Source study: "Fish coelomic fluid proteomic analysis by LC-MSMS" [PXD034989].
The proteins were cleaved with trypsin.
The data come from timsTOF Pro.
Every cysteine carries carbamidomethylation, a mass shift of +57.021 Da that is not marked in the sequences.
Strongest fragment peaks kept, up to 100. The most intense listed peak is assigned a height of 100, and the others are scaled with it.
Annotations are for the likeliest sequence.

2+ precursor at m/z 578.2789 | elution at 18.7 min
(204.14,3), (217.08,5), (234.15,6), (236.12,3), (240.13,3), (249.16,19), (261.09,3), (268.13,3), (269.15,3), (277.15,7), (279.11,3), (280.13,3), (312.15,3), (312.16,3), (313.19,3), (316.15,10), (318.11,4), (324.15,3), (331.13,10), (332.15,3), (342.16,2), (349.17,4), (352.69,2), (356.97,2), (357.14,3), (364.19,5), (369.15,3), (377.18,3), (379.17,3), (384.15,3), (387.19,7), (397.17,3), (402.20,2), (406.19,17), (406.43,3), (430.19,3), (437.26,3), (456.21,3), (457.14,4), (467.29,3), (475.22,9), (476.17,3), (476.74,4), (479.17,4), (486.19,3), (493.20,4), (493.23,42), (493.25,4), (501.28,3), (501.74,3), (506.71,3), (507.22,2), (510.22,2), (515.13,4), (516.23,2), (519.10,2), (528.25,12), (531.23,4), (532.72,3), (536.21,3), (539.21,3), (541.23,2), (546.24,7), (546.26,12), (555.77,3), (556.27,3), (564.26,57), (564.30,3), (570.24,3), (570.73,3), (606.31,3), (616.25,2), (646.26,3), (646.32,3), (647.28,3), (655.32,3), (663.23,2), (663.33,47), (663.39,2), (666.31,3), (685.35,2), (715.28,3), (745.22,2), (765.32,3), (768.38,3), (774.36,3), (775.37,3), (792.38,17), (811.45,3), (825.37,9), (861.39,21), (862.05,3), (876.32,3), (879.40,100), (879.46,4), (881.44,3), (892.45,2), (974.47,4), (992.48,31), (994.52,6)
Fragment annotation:
mz,ion
234.15,y2
249.16,a2
277.15,b2
316.15,int(SEV)
331.13,int(ASGD)
332.15,y3-NH3
349.17,y3
364.19,b3
387.19,int(SEVA)
406.19,y4
475.22,b4-H2O
493.23,b4
546.24,y6-H2O
564.26,y6
663.33,b6
774.36,y8-H2O
792.38,y8
861.39,y9-H2O
879.40,y9
974.47,y10-H2O
992.48,y10
Matches:
- YLSEVASGDSK (confidence 99%)
Theoretical neutral mass: 1154.5455 Da
Mass error: -2.0 ppm
Matched intensity: 62%
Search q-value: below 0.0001
Residues whose order the peaks leave open: S10-K11